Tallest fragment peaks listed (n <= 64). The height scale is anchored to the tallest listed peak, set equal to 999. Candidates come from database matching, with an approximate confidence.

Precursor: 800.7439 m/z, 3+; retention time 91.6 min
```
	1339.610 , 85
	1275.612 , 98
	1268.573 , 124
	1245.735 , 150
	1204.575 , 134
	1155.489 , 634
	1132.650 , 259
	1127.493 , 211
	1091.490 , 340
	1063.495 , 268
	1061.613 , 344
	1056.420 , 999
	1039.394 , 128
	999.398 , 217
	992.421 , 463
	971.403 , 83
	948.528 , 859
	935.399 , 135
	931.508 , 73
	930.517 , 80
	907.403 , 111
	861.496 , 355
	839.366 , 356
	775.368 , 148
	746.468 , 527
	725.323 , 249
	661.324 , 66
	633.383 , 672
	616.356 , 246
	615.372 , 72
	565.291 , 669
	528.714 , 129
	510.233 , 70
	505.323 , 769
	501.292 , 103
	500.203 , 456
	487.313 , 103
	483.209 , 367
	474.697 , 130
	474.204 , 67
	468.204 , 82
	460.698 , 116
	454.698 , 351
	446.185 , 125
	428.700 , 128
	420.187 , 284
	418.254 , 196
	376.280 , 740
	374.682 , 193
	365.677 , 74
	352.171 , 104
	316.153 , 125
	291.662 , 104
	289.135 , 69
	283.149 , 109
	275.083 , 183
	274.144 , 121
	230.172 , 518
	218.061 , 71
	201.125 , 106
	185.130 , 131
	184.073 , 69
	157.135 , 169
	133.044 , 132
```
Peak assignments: y1 at 376.280, y2 at 505.323, y3 at 633.383, y4 at 746.468, y5 at 861.496, y6 at 948.528, y7 at 1061.613, y8 at 1132.650, y9 at 1245.735, b2 at 418.254, b3 at 565.291, b4 at 725.323, b5 at 839.366, b6 at 999.398, b7 at 1056.420, b8 at 1155.489, b9 at 1268.573, b10 at 1339.610, y2-H2O at 487.313, y3-H2O at 615.372, y3-NH3 at 616.356, y6-H2O at 930.517, y6-NH3 at 931.508, b3-CH4SO at 501.292, b4-CH4SO at 661.324, b5-CH4SO at 775.368, b6-CH4SO at 935.399, b7-CH4SO at 992.421, b7-NH3 at 1039.394, b8-CH4SO at 1091.490, b9-CH4SO at 1204.575, b10-CH4SO at 1275.612, a6 at 971.403, a8 at 1127.493, internal LA-CO at 157.135, internal LA at 185.130, internal IS at 201.125, internal C[+57.0215]G at 218.061, internal C[+57.0215]N at 275.083, internal ISD at 316.153, imm(C(cam)) at 133.044, cleaved tag at 230.172
Top hit: [+229.1629]-STM[+15.9949]C[+57.0215]NC[+57.0215]GVLAISDLQEK[+229.1629], 99%
Bonds covered: 15 of 16
Taxon: Desulfitobacterium hafniense
Neutral mass: 2399.210 Da

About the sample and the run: Taxon: Desulfitobacterium hafniense DCB-2. Sample conditions: strain: DCB-2; material: cells; extract: OFF-Gel peptide fraction; fraction: 02. The sample was digested using trypsin. Instrument and fragmentation method: Orbitrap Fusion Lumos, HCD.